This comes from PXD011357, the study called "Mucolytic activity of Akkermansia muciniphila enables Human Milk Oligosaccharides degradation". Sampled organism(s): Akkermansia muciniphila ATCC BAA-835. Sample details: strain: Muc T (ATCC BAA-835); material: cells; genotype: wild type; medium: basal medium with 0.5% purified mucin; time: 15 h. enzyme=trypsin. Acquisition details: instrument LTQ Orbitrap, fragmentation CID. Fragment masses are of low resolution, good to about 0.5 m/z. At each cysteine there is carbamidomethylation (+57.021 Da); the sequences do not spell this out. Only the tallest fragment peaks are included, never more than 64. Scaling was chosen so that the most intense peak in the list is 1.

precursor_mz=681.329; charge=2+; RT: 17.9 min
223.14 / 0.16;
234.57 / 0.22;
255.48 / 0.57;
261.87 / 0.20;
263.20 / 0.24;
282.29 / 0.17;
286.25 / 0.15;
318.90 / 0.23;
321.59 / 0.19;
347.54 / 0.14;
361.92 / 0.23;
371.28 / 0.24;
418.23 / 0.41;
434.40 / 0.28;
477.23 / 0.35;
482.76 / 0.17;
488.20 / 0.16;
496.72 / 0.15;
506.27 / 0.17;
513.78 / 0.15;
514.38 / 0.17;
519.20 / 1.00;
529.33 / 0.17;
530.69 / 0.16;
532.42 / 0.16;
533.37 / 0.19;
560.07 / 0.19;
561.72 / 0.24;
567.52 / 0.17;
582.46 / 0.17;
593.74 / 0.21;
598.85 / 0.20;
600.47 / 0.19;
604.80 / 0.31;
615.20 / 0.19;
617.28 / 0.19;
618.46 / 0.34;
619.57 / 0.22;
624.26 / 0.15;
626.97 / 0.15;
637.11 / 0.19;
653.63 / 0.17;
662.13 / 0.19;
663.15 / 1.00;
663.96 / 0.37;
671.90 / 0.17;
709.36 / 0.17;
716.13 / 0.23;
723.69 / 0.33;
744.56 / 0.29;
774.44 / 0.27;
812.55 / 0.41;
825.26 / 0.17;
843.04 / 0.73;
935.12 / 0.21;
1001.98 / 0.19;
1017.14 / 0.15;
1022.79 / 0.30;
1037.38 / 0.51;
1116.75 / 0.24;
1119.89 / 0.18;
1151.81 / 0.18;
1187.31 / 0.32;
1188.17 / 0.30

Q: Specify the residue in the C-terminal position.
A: Residue: arginine (R).

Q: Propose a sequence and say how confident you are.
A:
1. AGLEGCGVVQESR	secure, 99%

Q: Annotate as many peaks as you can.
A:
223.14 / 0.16 n/a;
234.57 / 0.22 n/a;
255.48 / 0.57 n/a;
261.87 / 0.20 n/a;
263.20 / 0.24 n/a;
282.29 / 0.17 n/a;
286.25 / 0.15 n/a;
318.90 / 0.23 n/a;
321.59 / 0.19 n/a;
347.54 / 0.14 n/a;
361.92 / 0.23 n/a;
371.28 / 0.24 b4;
418.23 / 0.41 n/a;
434.40 / 0.28 n/a;
477.23 / 0.35 n/a;
482.76 / 0.17 n/a;
488.20 / 0.16 n/a;
496.72 / 0.15 n/a;
506.27 / 0.17 n/a;
513.78 / 0.15 n/a;
514.38 / 0.17 n/a;
519.20 / 1.00 y4;
529.33 / 0.17 n/a;
530.69 / 0.16 n/a;
532.42 / 0.16 n/a;
533.37 / 0.19 n/a;
560.07 / 0.19 n/a;
561.72 / 0.24 n/a;
567.52 / 0.17 n/a;
582.46 / 0.17 n/a;
593.74 / 0.21 n/a;
598.85 / 0.20 n/a;
600.47 / 0.19 n/a;
604.80 / 0.31 n/a;
615.20 / 0.19 n/a;
617.28 / 0.19 y11 2+ or a7;
618.46 / 0.34 y5;
619.57 / 0.22 n/a;
624.26 / 0.15 n/a;
626.97 / 0.15 n/a;
637.11 / 0.19 n/a;
653.63 / 0.17 n/a;
662.13 / 0.19 n/a;
663.15 / 1.00 n/a;
663.96 / 0.37 n/a;
671.90 / 0.17 n/a;
709.36 / 0.17 n/a;
716.13 / 0.23 n/a;
723.69 / 0.33 n/a;
744.56 / 0.29 n/a;
774.44 / 0.27 y7;
812.55 / 0.41 n/a;
825.26 / 0.17 n/a;
843.04 / 0.73 n/a;
935.12 / 0.21 n/a;
1001.98 / 0.19 n/a;
1017.14 / 0.15 n/a;
1022.79 / 0.30 n/a;
1037.38 / 0.51 n/a;
1116.75 / 0.24 n/a;
1119.89 / 0.18 n/a;
1151.81 / 0.18 n/a;
1187.31 / 0.32 n/a;
1188.17 / 0.30 n/a

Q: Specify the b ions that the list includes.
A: b4.

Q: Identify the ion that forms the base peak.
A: You are looking at y4 at m/z 519.20, which corresponds to the last 4 residues (QESR), charge 1+.

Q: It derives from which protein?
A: enoyl-[acyl-carrier-protein] reductase (Amuc_1190, B2URD0), residues 67 to 79.